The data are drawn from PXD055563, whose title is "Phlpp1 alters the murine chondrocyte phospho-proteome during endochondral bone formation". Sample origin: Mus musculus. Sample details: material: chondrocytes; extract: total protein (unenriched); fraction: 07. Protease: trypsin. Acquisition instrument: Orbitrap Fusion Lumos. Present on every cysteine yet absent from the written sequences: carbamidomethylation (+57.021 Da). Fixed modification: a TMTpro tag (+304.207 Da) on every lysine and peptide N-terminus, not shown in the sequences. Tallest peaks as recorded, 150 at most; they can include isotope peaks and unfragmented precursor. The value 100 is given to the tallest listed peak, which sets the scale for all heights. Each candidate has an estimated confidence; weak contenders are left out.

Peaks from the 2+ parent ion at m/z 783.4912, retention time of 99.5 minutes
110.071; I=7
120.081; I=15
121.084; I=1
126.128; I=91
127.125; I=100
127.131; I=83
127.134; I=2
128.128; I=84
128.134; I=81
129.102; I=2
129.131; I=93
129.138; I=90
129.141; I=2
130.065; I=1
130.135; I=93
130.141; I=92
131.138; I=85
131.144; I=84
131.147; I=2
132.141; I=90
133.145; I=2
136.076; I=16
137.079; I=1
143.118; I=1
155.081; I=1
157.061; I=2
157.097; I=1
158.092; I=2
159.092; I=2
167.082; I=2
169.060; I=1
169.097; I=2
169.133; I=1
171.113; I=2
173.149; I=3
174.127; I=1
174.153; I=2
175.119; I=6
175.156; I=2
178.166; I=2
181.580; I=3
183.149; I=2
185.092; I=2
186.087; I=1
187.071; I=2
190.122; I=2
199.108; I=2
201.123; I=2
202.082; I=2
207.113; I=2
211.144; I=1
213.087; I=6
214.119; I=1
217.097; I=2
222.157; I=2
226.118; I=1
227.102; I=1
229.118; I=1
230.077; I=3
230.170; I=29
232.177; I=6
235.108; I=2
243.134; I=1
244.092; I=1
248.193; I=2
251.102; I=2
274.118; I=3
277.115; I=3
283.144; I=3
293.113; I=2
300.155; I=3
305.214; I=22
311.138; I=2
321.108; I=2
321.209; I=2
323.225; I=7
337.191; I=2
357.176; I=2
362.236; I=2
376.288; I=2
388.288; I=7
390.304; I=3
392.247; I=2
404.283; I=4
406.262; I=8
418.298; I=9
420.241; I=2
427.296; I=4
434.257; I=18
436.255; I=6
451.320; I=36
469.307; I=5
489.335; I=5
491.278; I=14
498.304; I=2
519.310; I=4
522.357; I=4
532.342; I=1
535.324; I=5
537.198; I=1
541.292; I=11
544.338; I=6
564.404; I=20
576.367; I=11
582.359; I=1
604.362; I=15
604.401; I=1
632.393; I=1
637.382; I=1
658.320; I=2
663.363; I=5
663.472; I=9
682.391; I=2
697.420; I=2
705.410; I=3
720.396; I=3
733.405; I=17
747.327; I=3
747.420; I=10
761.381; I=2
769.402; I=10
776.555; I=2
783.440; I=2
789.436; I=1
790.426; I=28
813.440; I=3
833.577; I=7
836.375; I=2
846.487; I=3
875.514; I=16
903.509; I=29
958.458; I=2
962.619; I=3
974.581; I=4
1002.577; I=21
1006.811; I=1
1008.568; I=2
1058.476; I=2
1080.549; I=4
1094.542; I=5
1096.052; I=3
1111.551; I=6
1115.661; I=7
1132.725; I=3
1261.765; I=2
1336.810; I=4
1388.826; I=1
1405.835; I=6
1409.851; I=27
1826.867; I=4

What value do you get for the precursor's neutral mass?
1564.968 Da, which is the difference m/z − 1.00728 multiplied by 2.

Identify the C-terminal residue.
Lysine, K.

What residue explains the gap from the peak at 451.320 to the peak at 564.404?
Observed difference: 113.084. Matching residue: leucine or isoleucine (L/I). Residue mass: 113.084.

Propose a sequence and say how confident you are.
* EGLEGLVLK (prob. 0.99)

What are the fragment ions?
127.125: tag reporter, 129.131: tag reporter, 130.135: tag reporter, 130.141: tag reporter, 126.128: tag reporter, 132.141: tag reporter, 129.138: tag reporter, 131.138: tag reporter, 131.144: tag reporter, 128.128: tag reporter, 127.131: tag reporter, 128.134: tag reporter, 451.320: y1, 903.509: b6, 790.426: b5, 305.214: tag ion, 1002.577: b7, 564.404: y2, 434.257: b1, 733.405: b4, 875.514: a6, 604.362: b3, 491.278: b2, 576.367: a3, 663.472: y3, 406.262: a1, 833.577: y5, 1115.661: b8, 974.581: a7, 705.410: a4, 300.155: int. GLE, 1132.725: y8, 962.619: y6, 776.555: y4, 357.176: int. GLEG, 129.141: tag reporter, 133.145: tag reporter, 131.147: tag reporter, 127.134: tag reporter

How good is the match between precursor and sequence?
The calculated m/z equals 783.4915; accordingly, the error equals -0.4 ppm.

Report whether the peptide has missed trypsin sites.
There are none.

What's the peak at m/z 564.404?
At m/z 564.404: y2, corresponding to the last 2 residues (LK), charge 1+.